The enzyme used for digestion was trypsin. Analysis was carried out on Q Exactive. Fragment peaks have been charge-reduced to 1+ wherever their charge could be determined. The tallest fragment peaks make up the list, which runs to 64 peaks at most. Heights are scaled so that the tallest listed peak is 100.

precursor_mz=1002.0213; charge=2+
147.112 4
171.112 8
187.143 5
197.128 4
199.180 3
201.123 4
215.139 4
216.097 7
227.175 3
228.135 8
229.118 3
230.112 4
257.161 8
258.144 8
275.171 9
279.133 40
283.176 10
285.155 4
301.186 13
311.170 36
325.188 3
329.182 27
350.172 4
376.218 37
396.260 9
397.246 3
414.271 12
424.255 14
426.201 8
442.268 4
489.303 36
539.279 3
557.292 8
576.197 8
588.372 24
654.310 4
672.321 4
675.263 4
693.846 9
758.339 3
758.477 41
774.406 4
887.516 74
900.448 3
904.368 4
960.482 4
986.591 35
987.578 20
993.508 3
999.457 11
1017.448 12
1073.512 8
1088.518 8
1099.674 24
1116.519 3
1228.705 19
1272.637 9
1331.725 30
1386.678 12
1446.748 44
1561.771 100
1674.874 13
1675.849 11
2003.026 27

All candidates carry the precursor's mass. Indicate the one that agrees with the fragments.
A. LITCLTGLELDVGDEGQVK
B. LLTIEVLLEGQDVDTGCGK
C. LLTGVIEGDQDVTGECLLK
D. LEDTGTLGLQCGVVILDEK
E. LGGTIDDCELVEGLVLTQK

Chosen: E (LGGTIDDCELVEGLVLTQK). Count the b and y ions that match: 3 for A, 3 for B, 3 for C, 2 for D and 23 for E.

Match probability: 99%
Fragment ions:
y1: 147.112
y2: 275.171
y3: 376.218
y4: 489.303
y5: 588.372
y7: 758.477
y8: 887.516
y9: 986.591
y10: 1099.674
y11: 1228.705
y12: 1331.725
y13: 1446.748
y14: 1561.771
y15: 1674.874
b2: 171.112
b3: 228.135
b4: 329.182
b5: 442.268
b6: 557.292
b7: 672.321
b9: 904.368
b10: 1017.448
b11: 1116.519
y2-H2O: 257.161
y2-NH3: 258.144
b4-H2O: 311.170
b5-H2O: 424.255
b6-H2O: 539.279
b7-H2O: 654.310
b10-H2O: 999.457
a4: 301.186
a5: 414.271
precursor-NH3++: 993.508
precursor: 2003.026
int. TI-CO: 187.143
int. TI-H2O: 197.128
int. ID-CO: 201.123
int. TI: 215.139
int. GGT: 216.097
int. ID: 229.118
int. TQ: 230.112